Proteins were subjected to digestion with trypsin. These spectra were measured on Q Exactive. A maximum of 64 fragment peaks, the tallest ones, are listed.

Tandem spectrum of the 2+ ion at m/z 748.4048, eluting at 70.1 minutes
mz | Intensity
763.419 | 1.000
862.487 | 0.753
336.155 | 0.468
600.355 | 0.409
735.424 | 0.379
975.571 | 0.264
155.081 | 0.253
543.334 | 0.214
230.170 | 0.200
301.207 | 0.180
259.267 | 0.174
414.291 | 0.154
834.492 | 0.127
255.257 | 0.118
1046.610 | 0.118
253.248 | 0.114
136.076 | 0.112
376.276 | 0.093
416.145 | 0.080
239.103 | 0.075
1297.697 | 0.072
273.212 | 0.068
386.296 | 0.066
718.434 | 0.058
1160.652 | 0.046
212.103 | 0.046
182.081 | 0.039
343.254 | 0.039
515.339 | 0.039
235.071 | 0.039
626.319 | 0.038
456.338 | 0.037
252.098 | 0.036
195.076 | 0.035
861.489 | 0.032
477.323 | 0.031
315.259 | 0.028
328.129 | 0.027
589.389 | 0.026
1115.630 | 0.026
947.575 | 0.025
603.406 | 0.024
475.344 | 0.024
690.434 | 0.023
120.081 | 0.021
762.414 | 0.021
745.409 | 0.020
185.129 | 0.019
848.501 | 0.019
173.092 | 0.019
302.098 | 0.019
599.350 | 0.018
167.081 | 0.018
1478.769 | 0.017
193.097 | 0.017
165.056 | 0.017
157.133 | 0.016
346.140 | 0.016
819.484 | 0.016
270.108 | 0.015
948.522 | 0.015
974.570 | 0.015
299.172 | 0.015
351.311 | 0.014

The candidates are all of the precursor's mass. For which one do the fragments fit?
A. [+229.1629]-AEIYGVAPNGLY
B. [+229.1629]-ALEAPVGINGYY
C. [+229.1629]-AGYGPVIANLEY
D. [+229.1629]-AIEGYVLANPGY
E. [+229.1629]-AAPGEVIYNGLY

D, that is, [+229.1629]-AIEGYVLANPGY. Matched b and y ions: 5 for A, 4 for B, 2 for C, 12 for D and 2 for E.

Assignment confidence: 99%
What each peak is: b(5) (763.419), b(6) (862.487), y(3) (336.155), b(4) (600.355), a(5) (735.424), b(7) (975.571), int PG (155.081), b(3) (543.334), cleaved tag (230.170), b(1) (301.207), b(2) (414.291), a(6) (834.492), b(8) (1046.610), immonium Y (136.076), y(2) (239.103), b(11)-NH3 (1297.697), a(1) (273.212), a(2) (386.296), b(9) (1160.652), int NP (212.103), y(1) (182.081), a(3) (515.339), a(7) (947.575), b(5)-H2O (745.409), int LA (185.129), int LA-CO (157.133), int LAN (299.172)